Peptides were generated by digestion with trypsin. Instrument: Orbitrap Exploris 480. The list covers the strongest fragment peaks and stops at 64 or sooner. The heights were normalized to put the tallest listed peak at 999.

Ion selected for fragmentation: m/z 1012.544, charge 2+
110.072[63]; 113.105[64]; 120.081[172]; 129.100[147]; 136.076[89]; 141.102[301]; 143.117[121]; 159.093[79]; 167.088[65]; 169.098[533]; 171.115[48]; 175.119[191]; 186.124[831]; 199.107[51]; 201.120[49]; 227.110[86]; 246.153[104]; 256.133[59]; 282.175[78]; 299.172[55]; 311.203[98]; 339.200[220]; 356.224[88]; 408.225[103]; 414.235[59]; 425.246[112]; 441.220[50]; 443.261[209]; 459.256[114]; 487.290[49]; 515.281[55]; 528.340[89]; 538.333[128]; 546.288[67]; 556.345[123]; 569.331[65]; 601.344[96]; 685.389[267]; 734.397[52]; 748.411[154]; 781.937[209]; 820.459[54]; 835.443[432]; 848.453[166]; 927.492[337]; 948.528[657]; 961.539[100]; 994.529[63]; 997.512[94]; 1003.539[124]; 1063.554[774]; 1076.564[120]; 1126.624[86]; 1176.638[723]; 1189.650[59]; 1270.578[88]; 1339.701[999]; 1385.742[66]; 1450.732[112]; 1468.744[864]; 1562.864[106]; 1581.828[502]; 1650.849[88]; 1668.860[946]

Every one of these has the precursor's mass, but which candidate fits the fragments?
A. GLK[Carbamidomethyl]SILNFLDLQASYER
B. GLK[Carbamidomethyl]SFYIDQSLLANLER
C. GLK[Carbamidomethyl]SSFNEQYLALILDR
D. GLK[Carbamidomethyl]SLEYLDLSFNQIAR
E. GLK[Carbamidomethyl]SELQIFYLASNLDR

The peptide is GLK[Carbamidomethyl]SLEYLDLSFNQIAR (D). Totals of matched b and y ions: 9 for A, 7 for B, 7 for C, 21 for D and 9 for E.

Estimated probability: 0.90
Assigned peaks: imm. F = 120.081, imm. Y = 136.076, a2 = 143.117, b2 = 171.115, y1 = 175.119, y2 = 246.153, b3-NH3 = 339.200, b4 = 443.261, int(K[Carbamidomethyl]SLE) = 515.281, b5-H2O = 538.333, b5 = 556.345, y5 = 601.344, b6 = 685.389, y6 = 748.411, a7 = 820.459, y7 = 835.443, b7 = 848.453, y15^2 = 927.492, y8 = 948.528, b8 = 961.539, parent-H2O^2 = 1003.539, y9 = 1063.554, b9 = 1076.564, y10 = 1176.638, b10 = 1189.650, y11 = 1339.701, y12-H2O = 1450.732, y12 = 1468.744, y13 = 1581.828, y14-H2O = 1650.849, y14 = 1668.860